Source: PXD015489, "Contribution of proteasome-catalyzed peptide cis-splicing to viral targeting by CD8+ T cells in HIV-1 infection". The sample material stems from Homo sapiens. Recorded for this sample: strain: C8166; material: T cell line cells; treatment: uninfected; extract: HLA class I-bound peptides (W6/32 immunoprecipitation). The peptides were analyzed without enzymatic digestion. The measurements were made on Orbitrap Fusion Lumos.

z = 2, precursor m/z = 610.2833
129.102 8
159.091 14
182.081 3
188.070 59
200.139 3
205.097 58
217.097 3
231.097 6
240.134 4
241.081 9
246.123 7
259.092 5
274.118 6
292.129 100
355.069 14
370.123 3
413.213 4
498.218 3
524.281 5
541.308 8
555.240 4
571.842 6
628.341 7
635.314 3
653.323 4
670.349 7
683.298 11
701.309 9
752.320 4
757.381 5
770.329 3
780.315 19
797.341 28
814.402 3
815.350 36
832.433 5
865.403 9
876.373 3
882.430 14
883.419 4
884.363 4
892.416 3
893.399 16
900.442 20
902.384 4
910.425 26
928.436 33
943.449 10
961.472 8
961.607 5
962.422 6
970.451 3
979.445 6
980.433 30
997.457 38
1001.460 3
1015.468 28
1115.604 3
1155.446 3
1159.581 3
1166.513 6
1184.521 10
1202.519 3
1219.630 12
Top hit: EEEKGQNISW
ID confidence: 0.99
Other contenders: n/a
PTMs: none | Mass error: +0.3 ppm | Matched intensity: 57% | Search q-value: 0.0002 | Species: Homo sapiens | Precursor neutral mass: 1218.552 Da | Stretches of unproven order: K4-Q6
Fragment matches: y1 205.097 | y2 292.129 | y7 832.433 | y8 961.472 | b2 259.092 | b6 701.309 | b7 815.350 | b8 928.436 | b9 1015.468 | y2-18 274.118 | b2-18 241.081 | b3-18 370.123 | b4-18 498.218 | b5-18 555.240 | b6-18 683.298 | b7-18 797.341 | b8-18 910.425 | b9-18 997.457 | a2 231.097 | a8 900.442 | internal GQNI 413.213 | Imm-W 159.091